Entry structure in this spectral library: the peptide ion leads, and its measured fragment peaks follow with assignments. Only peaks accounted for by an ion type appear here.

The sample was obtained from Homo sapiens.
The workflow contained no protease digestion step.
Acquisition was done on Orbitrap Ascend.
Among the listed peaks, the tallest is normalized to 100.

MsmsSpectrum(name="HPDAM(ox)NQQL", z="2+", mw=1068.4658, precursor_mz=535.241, masses=[110.071,132.102,235.119,242.150,243.109,243.135,284.613,332.134,341.633,350.148,397.151,421.183,461.182,469.693,568.219,664.252,682.262,810.320], heights=[16,7,13,19,11,21,9,9,17,22,17,15,15,23,38,17,15,100], ion=["imm(H)","y1","b2","y2-H2O","internal NQ","y2-NH3","b5 2+","b3-H2O","b6 2+","b3","b7-NH3 2+","b4","b8-NH3 2+","b8 2+","b5","b6-H2O","b6","b7"])
P(correct): 0.99